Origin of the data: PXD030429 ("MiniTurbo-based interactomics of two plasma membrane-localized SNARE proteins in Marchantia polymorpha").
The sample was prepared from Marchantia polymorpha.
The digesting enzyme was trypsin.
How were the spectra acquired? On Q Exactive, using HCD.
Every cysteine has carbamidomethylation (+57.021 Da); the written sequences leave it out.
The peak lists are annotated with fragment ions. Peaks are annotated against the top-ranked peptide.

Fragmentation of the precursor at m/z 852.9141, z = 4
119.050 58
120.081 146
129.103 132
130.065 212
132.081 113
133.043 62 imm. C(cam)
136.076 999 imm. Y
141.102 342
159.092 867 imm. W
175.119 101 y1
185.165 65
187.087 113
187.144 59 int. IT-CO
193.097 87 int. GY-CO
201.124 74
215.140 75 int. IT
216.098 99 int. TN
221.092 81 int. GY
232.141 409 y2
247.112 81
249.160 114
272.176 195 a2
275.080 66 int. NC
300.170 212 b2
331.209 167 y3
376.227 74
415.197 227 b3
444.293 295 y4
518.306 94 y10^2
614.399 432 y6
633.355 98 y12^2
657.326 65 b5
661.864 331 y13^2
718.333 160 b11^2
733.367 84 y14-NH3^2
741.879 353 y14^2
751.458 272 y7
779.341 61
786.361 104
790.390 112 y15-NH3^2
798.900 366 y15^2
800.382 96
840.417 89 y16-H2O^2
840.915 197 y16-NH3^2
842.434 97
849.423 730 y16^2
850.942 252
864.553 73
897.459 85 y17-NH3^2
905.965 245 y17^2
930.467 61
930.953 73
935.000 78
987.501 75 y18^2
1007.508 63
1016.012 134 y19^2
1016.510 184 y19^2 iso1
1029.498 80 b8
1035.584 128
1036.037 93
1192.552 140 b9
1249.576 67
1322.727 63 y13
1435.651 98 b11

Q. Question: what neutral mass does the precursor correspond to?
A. (m/z − 1.00728) × 4 = 3407.627 Da.

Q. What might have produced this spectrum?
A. LWDLEKDEYWGYITNCGTEGNLHGILVGR - 0.99

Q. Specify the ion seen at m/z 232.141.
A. Peak at m/z 232.141, assigned y2: the last 2 residues (GR), charge 1+.

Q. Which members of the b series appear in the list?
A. b2, b3, b5, b8, b9 and b11.

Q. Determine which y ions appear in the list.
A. y1, y2, y3, y4, y6, y7, y10, y12, y13, y14, y15, y16, y17, y18 and y19.